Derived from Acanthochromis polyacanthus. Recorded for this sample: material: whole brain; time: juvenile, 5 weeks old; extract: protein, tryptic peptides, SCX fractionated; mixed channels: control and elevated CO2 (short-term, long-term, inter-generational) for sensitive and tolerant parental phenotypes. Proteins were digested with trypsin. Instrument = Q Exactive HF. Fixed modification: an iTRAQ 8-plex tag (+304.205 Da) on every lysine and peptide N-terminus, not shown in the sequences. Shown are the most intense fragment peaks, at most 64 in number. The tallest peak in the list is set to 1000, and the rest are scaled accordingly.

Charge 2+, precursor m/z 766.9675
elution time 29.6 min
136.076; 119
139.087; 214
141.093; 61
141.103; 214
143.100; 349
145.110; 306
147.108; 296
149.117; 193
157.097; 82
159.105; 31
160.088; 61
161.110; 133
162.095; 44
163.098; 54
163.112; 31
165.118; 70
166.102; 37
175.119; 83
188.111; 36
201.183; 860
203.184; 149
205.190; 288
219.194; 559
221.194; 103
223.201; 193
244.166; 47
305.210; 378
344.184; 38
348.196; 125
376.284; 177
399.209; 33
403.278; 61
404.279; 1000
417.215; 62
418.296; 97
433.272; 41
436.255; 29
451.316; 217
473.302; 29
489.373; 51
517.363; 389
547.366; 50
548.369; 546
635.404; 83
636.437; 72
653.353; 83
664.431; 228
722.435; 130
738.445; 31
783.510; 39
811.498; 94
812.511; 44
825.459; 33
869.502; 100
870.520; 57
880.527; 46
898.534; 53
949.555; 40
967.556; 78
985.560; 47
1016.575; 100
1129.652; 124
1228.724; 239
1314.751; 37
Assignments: y(1)+ at 451.316, y(2)+ at 548.369, y(3)+ at 635.404, y(4)+ at 722.435, y(5)+ at 869.502, y(6)+ at 1016.575, y(7)+ at 1129.652, b(1)+ at 404.279, b(2)+ at 517.363, b(3)+ at 664.431, b(4)+ at 811.498, b(5)+ at 898.534, b(6)+ at 985.560, b(5)-H2O+ at 880.527, b(6)-H2O+ at 967.556, a(1)+ at 376.284, a(2)+ at 489.373, a(3)+ at 636.437, whole tag at 305.210
Top candidate: VLFFSSPK
Assignment confidence: 0.99
Modifications: only the fixed ones
Theoretical neutral mass: 1531.9224 Da
Error: -1.3 ppm
Backbone bonds with an ion: 7 of 7
Source protein: 26S proteasome non-ATPase regulatory subunit 8 (A0A3Q1GK95)
Residues: 205-212
Precursor neutral mass: 1531.920 Da